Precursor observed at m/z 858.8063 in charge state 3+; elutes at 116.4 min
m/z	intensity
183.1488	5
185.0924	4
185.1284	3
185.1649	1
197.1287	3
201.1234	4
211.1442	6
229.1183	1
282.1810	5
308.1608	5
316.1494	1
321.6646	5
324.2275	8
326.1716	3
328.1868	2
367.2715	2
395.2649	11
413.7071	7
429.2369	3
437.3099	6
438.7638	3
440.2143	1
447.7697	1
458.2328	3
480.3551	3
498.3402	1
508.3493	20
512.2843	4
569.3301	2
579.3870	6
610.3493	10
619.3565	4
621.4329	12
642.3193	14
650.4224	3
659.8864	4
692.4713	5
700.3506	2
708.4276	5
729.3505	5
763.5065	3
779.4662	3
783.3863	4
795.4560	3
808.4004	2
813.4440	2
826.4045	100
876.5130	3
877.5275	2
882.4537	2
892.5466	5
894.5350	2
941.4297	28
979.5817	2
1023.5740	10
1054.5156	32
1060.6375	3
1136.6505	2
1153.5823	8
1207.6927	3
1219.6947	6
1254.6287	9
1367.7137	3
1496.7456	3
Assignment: ALPLLIAAESVEITVIDPSPSGPER 99%
Mods: none
Elemental formula: C115H192N28O38
Calculated mass: 2573.3952 Da
Precursor error: +0.7 ppm
Matched intensity: 79%
Backbone bonds with an ion: 19 of 24
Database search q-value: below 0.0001
Protein: UspA domain protein (Pden_1849, A1B352)
Residues: 173-197
Taxon: Paracoccus denitrificans
Precursor neutral mass: 2573.397 Da
Fragment ions: {"y8": 826.4045, "y10": 1054.5156, "y9": 941.4297, "b5": 508.3493, "y6": 642.3193, "b6": 621.4329, "b4": 395.2649, "y12": 1254.6287, "y11": 1153.5823, "internal LPL": 324.2275, "y8(2+)": 413.7071, "internal LP": 211.1442, "internal PLLIAA": 579.3870, "internal LPLL": 437.3099, "y7": 729.3505, "internal LP-28": 183.1488, "b9": 892.5466, "b3": 282.1810, "y6(2+)": 321.6646, "b7": 692.4713, "internal PS": 185.0924, "internal TV": 201.1234, "b8": 763.5065, "a5": 480.3551, "b11-18": 1060.6375, "b12": 1207.6927, "internal IDP": 326.1716, "y13": 1367.7137, "b2": 185.1284, "y4": 458.2328, "y14": 1496.7456, "internal SVEI": 429.2369, "y8-18": 808.4004, "internal VID": 328.1868, "a4": 367.2715, "b10": 979.5817, "internal VE": 229.1183, "internal ESV": 316.1494}

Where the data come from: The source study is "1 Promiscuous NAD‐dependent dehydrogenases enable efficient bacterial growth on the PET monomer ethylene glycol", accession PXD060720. Species of origin: Paracoccus denitrificans SD1. The sample: material: cells. The peptides come from proteins digested with trypsin. Spectra from Orbitrap Exploris 480, fragmentation method HCD.